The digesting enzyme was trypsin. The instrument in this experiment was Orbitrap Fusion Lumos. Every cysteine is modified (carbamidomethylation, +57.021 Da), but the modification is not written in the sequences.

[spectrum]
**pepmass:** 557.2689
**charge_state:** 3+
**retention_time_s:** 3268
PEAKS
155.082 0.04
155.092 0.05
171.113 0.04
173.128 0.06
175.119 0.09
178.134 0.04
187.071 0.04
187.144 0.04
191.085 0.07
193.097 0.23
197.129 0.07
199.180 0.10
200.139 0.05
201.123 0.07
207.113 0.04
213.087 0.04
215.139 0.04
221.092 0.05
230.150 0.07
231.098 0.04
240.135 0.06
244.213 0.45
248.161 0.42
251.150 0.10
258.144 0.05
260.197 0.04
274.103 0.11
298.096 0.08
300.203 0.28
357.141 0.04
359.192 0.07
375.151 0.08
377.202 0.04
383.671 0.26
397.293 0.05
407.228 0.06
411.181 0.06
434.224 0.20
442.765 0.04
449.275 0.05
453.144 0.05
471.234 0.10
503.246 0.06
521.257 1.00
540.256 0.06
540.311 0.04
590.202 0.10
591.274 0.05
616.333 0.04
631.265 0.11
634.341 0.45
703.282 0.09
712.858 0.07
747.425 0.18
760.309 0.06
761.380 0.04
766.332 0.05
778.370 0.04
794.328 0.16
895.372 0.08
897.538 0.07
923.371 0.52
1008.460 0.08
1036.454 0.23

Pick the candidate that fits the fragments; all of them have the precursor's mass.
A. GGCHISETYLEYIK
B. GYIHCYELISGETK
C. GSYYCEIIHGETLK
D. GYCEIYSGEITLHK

GYIHCYELISGETK, listed as B.

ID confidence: very strong
Peak annotations:
- 248.16: y2
- 377.20: y3
- 434.22: y4
- 521.26: y5
- 634.34: y6
- 747.43: y7
- 221.09: b2
- 471.23: b4
- 631.27: b5
- 794.33: b6
- 923.37: b7
- 1036.45: b8
- 230.15: y2-H2O
- 359.19: y3-H2O
- 503.25: y5-H2O
- 616.33: y6-H2O
- 591.27: y10-H2O^2
- 193.10: a2
- 766.33: a6
- 895.37: a7
- 1008.46: a8
- 173.13: internal-IS-CO
- 187.07: internal-GE
- 201.12: internal-IS
- 213.09: internal-ET-H2O
- 231.10: internal-ET
- 240.14: internal-ISG-H2O
- 251.15: internal-IH
- 258.14: internal-ISG
- 274.10: internal-SGE
- 298.10: internal-HC
- 375.15: internal-SGET
- 411.18: internal-IHC
- 453.14: internal-CYE
- 590.20: internal-HCYE